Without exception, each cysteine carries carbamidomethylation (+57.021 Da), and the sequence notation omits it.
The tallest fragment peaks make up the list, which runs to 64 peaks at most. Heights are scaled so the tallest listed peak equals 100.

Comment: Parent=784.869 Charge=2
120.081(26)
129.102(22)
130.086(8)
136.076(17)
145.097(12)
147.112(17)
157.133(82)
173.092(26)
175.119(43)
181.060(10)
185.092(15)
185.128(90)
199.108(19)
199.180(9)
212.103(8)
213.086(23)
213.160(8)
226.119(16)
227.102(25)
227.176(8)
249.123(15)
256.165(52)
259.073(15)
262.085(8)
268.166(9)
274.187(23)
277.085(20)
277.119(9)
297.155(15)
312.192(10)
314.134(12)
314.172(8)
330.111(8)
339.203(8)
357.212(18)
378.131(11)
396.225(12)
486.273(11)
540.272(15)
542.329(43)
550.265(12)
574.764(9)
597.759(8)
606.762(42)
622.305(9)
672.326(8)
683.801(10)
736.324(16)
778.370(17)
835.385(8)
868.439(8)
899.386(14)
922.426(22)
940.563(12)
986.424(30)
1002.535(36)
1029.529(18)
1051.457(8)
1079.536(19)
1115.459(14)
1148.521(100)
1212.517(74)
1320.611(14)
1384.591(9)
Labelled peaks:
175.119	y1 +R
550.265	y4 +M(+15.99)ID
736.324	y6 +AD
899.386	y7 +Y
986.424	y8 +S
1115.459	y9 +E
1212.517	y10 +P
606.762	y10^2+
1384.591	y12 +AT
185.128	b2 +AI
256.165	b3 +A
357.212	b4 +T
672.326	y6-CH4SO
922.426	y8-CH4SO
1148.521	y10-CH4SO
574.764	y10-CH4SO^2+
597.759	y10-H2O^2+
1320.611	y12-CH4SO
683.801	y12-H2O^2+
339.203	b4-H2O
157.133	a2
145.097	internal AT-CO
173.092	internal AT
199.108	internal TP
227.102	internal PE
314.134	internal PES
136.076	Y immonium
First choice: AIATPESYADM(+15.99)IDR
Confidence: secure, 99%
Alternative assignments: none
Molecular formula: C66H105N17O25S
Theoretical neutral mass: 1567.7188 Da
Intensity explained: 59%
Bonds covered: 9 of 13
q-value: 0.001

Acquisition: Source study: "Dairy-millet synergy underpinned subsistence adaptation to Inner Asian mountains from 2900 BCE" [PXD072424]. The sample: organism: Homo sapiens; material: dental calculus; extract: EDTA demineralization, FASP tryptic digest. Digestion: trypsin. Data were collected on Q Exactive HF.